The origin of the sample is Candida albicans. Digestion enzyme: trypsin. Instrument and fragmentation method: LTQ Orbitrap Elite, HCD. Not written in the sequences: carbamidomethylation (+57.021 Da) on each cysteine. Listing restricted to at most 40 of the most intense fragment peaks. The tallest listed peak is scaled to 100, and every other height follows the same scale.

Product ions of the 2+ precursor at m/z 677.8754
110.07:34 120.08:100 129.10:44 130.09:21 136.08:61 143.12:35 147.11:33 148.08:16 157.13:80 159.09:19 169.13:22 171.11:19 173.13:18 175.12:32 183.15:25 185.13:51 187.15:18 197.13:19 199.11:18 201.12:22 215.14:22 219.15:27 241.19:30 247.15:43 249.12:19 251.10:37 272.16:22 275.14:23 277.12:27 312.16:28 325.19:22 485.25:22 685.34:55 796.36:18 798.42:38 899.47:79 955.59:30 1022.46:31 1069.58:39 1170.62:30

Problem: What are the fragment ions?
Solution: 175.12 y1 +R; 485.25 y3 +YF; 685.34 y5 +AE; 798.42 y6 +I; 899.47 y7 +T; 1069.58 y9 +GL; 1170.62 y10 +T; 185.13 b2 +AL; 325.19 b4-H2O; 157.13 a2; 143.12 internal-GL-CO; 171.11 internal-GL; 187.15 internal-LT-CO; 197.13 internal-LT-H2O; 215.14 internal-LT; 272.16 internal-LTG; 120.08 immonium F; 136.08 immonium Y

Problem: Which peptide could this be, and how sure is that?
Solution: ALTGLTIAEYFR
Probability: 0.99
Could also be: n/a